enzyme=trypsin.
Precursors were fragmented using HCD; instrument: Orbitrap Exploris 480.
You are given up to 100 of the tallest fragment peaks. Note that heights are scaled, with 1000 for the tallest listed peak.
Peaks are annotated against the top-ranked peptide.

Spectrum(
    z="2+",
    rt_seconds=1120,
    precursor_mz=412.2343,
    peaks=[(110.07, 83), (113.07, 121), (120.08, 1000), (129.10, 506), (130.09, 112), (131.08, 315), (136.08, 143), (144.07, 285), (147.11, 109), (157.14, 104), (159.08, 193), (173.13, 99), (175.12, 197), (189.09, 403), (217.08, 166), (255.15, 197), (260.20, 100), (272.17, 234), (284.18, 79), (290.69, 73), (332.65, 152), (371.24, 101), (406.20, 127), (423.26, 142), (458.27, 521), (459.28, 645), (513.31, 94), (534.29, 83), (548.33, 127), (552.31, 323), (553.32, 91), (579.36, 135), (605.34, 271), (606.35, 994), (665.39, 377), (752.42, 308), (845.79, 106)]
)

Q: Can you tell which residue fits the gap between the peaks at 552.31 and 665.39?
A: It works out to 113.08, which fits leucine or isoleucine (L/I) (residue mass 113.08).

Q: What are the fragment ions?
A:
129.10 → y1-18
130.09 → y1-17
131.08 → a2
136.08 → imm(Y)
147.11 → y1
159.08 → b2
260.20 → y2
406.20 → int(LEY)
423.26 → y3
534.29 → y4-18
552.31 → y4
665.39 → y5
752.42 → y6

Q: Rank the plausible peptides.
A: ASLEYLK
Confidence in the match: very strong

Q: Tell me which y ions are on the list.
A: y1, y2, y3, y4, y5 and y6.

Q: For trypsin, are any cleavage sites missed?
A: Missed cleavages: none.

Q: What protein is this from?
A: Uncharacterized protein (C3Y92_18570, A0A4P6HQY1, Solidesulfovibrio carbinolicus), residues 168 to 174.

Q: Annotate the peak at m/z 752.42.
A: m/z 752.42 is assigned as y6, that is, the last 6 residues (SLEYLK), charge 1+.